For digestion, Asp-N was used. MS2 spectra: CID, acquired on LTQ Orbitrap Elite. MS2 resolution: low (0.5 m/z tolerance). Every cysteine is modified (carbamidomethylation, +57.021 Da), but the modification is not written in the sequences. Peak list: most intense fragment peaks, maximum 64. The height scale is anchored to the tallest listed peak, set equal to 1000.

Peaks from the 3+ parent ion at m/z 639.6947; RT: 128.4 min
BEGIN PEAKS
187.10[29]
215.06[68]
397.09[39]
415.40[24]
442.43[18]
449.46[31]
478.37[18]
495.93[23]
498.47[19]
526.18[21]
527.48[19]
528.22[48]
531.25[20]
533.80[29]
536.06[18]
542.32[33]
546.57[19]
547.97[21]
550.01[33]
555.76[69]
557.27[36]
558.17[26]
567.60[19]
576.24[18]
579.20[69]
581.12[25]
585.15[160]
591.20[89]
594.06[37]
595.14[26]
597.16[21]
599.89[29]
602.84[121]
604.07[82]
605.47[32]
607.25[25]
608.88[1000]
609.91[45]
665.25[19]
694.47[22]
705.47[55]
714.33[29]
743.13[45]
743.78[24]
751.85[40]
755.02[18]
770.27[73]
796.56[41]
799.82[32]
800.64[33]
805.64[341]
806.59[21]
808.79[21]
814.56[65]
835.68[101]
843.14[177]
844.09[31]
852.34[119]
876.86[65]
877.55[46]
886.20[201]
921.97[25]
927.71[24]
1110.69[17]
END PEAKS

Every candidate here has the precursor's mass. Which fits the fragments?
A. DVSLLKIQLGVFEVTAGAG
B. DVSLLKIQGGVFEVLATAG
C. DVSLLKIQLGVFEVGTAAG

Result: B, DVSLLKIQGGVFEVLATAG. Ion matches (b and y): 10 for A, 15 for B and 11 for C.

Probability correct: 0.99
Labelled peaks: y(15)++ at 751.85, y(17)++ at 852.34, b(2)+ at 215.06, b(4)+ at 415.40, b(5)+ at 528.22, b(11)+ at 1110.69, b(16)++ at 835.68, b(17)++ at 886.20, y(17)-H2O++ at 843.14, a(2)+ at 187.10